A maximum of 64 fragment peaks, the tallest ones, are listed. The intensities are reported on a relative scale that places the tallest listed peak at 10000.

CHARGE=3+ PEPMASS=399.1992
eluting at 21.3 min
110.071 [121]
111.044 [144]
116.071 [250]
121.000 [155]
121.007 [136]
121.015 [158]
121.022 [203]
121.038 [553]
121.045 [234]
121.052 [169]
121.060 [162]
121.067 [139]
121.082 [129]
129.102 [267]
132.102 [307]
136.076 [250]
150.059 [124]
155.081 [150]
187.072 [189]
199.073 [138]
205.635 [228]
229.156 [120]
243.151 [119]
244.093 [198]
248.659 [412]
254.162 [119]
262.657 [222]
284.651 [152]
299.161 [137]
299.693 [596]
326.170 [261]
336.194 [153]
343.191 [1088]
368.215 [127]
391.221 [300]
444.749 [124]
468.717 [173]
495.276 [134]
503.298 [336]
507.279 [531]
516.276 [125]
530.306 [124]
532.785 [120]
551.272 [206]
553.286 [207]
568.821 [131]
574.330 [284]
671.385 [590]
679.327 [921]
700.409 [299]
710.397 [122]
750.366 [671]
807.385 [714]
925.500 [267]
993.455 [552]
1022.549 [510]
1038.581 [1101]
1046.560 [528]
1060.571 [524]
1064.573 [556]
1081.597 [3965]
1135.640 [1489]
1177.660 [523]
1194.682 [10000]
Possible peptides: {"REHGAQAGEGAL": 0.90}
Modifications: none
Elemental formula: C48H78N18O18
Theoretical neutral mass: 1194.5741 Da
Precursor mass error: +1.4 ppm
Protein match: Chromodomain-helicase-DNA-binding protein 6 (CHD6, Q8TD26)
Residues: 2696-2707
Protein's organism: Homo sapiens
Precursor neutral mass: 1194.576 Da
Residues the ladder does not order: R1-A5
Assigned peaks:
132.102 y1
551.272 b5
679.327 b6
750.366 b7
807.385 b8
468.717 b9++
993.455 b10
110.071 immonium H
Another precursor seems to contribute: RPRNPAGRTGL/3 at m/z 398.90, with b2 254.162, y5 503.298, y6 574.330, y7 671.385, y10 1038.581

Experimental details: Sample organism: Homo sapiens. Sample conditions: material: primary tumor tissue (large intestine); clinical group: colorectal adenocarcinoma; extract: HLA class I peptides (W6/32 immunoprecipitation). No protease was used to prepare these peptides. These spectra were measured on Orbitrap Ascend.